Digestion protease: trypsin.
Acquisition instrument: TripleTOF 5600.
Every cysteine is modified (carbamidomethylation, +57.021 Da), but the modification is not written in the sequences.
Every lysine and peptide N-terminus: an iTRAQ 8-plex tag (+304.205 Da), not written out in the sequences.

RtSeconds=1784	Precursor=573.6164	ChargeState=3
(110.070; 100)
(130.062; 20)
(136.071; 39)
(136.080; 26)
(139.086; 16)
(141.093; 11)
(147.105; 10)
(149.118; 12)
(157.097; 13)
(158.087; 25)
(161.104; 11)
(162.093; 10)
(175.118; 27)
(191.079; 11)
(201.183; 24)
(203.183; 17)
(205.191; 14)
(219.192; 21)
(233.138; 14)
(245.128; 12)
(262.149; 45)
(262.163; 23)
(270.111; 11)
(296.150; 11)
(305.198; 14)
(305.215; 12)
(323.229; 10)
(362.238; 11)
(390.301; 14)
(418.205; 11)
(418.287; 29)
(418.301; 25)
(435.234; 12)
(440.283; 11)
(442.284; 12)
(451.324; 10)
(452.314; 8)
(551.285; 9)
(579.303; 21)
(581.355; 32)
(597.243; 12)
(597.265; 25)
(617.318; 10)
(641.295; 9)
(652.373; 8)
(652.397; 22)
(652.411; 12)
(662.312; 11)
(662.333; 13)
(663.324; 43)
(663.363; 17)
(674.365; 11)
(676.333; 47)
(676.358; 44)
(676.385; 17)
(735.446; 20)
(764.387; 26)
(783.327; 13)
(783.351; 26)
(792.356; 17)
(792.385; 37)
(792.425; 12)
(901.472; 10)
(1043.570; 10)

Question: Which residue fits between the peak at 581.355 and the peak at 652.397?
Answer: That is a gap of 71.042, so it matches alanine (A) (residue mass 71.037).

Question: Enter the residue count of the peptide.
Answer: Number of residues: 11.

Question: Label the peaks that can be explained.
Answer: y1 175.118, y2 262.149, y5 597.265, y6 783.351, b1 418.301, b2 581.355, b3 652.397, y2-NH3 245.128, a1 390.301, imm. H 110.070

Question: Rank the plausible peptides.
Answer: IYAM(ox)HWGYDSR
Confidence in the match: secure, 98%

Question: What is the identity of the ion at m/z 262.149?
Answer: The ion observed at m/z 262.149 is y2. It represents the last 2 residues (SR), charge 1+.

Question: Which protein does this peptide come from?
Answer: G protein subunit beta 4 (GNB4, A0ABI7Z5G8), residues 58 to 68.

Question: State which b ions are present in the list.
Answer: b1, b2 and b3.

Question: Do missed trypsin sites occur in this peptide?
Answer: Missed sites: 0.